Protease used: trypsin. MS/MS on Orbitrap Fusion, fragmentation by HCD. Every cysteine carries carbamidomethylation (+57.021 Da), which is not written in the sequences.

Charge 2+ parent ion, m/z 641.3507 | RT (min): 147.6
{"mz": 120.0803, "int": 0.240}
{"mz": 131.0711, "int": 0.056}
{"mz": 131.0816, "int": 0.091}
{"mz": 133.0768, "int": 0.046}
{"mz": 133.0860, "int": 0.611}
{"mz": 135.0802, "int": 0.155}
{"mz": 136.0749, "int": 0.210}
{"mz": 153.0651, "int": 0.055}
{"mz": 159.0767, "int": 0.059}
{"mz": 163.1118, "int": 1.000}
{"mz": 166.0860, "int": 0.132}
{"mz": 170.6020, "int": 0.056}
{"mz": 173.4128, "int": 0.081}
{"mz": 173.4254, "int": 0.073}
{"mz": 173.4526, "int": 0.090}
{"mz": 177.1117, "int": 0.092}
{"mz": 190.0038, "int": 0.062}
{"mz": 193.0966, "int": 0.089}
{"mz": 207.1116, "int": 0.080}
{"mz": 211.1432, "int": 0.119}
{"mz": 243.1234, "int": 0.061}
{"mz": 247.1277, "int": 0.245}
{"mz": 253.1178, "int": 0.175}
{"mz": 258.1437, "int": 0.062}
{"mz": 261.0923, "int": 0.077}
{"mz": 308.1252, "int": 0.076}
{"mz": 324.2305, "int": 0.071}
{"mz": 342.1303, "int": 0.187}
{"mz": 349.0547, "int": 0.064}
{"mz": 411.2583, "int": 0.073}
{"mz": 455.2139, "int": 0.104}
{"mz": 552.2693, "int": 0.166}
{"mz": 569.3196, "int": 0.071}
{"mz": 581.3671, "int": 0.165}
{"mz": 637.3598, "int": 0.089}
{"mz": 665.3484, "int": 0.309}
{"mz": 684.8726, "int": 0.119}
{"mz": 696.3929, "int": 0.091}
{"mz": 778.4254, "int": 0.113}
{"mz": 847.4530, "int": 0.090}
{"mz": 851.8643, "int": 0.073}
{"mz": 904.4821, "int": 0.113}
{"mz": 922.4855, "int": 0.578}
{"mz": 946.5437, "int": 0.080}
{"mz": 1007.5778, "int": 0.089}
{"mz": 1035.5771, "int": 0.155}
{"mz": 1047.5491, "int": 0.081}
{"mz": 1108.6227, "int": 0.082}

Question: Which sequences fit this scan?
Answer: LPEDPLLSGLLD [99%]

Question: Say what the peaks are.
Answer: 211.1432 b2, 247.1277 y2, 258.1437 int. LSG, 342.1303 int. PED, 411.2583 int. PLLS, 455.2139 b4, 552.2693 b5, 581.3671 int. PLLSGL, 665.3484 b6, 778.4254 b7, 847.4530 b8-H2O, 904.4821 b9-H2O, 922.4855 b9, 1007.5778 a10, 1035.5771 b10

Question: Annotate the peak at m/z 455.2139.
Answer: You are looking at b4 at m/z 455.2139, which corresponds to the first 4 residues (LPED), charge 1+.

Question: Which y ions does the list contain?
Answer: y2.

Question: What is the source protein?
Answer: Fatty acid synthase (FASN, P49327), residues 1209 to 1220.

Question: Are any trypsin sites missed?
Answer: No missed sites.